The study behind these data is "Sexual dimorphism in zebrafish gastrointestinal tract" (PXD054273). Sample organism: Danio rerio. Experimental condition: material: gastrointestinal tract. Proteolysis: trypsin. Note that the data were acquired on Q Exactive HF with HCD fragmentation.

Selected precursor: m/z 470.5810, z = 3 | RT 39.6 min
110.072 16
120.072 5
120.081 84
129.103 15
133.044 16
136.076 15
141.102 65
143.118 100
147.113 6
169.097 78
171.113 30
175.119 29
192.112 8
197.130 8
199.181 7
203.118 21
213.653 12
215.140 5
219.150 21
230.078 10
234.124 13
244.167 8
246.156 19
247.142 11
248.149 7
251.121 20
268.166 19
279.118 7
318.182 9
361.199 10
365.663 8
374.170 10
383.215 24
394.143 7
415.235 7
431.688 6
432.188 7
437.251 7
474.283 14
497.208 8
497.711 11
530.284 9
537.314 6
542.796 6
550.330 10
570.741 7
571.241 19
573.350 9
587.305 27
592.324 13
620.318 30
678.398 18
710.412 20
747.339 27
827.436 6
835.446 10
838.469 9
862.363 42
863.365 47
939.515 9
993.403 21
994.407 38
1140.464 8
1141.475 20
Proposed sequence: GIGGDATQHVLWR
Match confidence: 0.99
PTMs: none | Formula: C62H96N20O18 | Calculated mass: 1408.7211 Da | Precursor error: +0.0 ppm | Share of listed intensity explained: 24% | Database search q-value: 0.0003 | Protein match: Platelet-activating factor acetylhydrolase IB subunit alpha1 (pafah1b3, Q7ZTU4) | Species: Danio rerio | Termini: one end was not made by the enzyme | Order not shown by the fragments: G1-I2, G3-A6
Ions assigned: H immonium at 110.072 | a2 at 143.118 | b2 at 171.113 | y1 at 175.119 | internal GGD at 230.078 | y2 at 361.199 | y3 at 474.283 | y4 at 573.350 | y11^2 at 620.318 | y5 at 710.412 | y6 at 838.469 | y7 at 939.515